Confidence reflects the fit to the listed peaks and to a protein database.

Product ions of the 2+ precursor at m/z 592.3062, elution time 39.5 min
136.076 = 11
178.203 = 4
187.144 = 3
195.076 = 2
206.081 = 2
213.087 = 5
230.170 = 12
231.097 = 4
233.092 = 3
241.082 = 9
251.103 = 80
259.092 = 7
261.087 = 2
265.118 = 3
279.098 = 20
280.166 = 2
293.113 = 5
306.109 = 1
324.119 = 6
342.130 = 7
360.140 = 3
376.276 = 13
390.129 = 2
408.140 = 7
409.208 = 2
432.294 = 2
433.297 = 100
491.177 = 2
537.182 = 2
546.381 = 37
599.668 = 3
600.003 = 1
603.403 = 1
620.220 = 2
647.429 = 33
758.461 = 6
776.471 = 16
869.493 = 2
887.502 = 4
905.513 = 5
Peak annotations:
mz,ion
376.276,y1
433.297,y2
546.381,y3
647.429,y4
776.471,y5
905.513,y6
279.098,b2
408.140,b3
537.182,b4
758.461,y5-H2O
887.502,y6-H2O
261.087,b2-H2O
390.129,b3-H2O
620.220,b5-H2O
251.103,a2
213.087,internal ET-H2O
231.097,internal ET
241.082,internal EE-H2O
259.092,internal EE
265.118,internal YE-CO
293.113,internal YE
342.130,internal EET-H2O
360.140,internal EET
136.076,immonium Y
230.170,cleaved tag
Sequence: DYEETIGK[TMT6plex] - confident, 99%
Modifications: a TMT 6/10/11-plex tag on K8
Elemental formula: C49[13C]4H83N10[15N]O19
Precursor error: +0.6 ppm
Share of listed intensity explained: 92%
Backbone bonds with an ion: 6 of 7
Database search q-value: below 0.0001
Protein's organism: Mus musculus

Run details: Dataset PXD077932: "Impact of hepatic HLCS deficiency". This one is from Mus musculus. Experimental condition: run type: fraction series; material: liver; genotype: Hlcs floxed; time: 24 h fasted; tmt mix: eGFP-injected control and iCre-injected Hlcs liver knockout; fraction: 14. Proteins were subjected to digestion with trypsin. Fragmentation by HCD; spectra measured on Orbitrap Fusion Lumos.